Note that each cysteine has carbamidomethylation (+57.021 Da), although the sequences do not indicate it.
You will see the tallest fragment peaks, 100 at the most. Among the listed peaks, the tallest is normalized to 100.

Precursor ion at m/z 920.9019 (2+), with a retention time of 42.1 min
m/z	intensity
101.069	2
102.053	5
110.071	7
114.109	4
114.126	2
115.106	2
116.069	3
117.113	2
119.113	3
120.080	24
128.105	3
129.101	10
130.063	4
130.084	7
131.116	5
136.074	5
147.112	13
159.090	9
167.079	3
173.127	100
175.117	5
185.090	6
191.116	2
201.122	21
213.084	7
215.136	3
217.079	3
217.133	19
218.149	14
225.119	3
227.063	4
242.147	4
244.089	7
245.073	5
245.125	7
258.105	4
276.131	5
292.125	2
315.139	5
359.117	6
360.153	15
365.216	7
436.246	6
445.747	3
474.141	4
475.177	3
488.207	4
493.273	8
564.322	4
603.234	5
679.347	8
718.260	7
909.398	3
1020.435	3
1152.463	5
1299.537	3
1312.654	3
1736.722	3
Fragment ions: immonium Q 101.069, immonium E 102.053, immonium F 120.080, y1-H2O 129.101, y1-NH3 130.084, y1 147.112, immonium W 159.090, a2 173.127, int. DP-CO 185.090, b2 201.122, int. DP 213.084, int. ED-CO 217.079, int. PF-CO 217.133, y2 218.149, int. ED-H2O 227.063, int. DQ 244.089, int. ED 245.073, int. PF 245.125, int. GAF 276.131, int. DQD 359.117, int. DPF 360.153, y3 365.216, int. DQDD 474.141, int. DPFD 475.177, int. PFDQ 488.207, y5 493.273, int. PFDQD 603.234, y6 679.347, int. PFDQDD 718.260, y8 909.398, y9-NH3 1020.435, y15-NH3 1736.722
Suggested sequence: SIEDPFDQDDWGAFAK
Confidence: 0.90
Runners-up: none in contention
Mods: none; Mass error: -3.2 ppm; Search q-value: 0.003; From protein: Enolase (CSKR_100503, A0A8T1M165); Species: Clonorchis sinensis; Measured neutral mass: 1839.789 Da; Specificity: one end was not made by the enzyme

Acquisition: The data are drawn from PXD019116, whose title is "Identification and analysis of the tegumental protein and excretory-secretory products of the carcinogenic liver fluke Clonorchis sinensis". Species listed for the study: Rattus norvegicus and Clonorchis sinensis. Digestion was done with trypsin. MS instrument: LTQ Orbitrap Elite.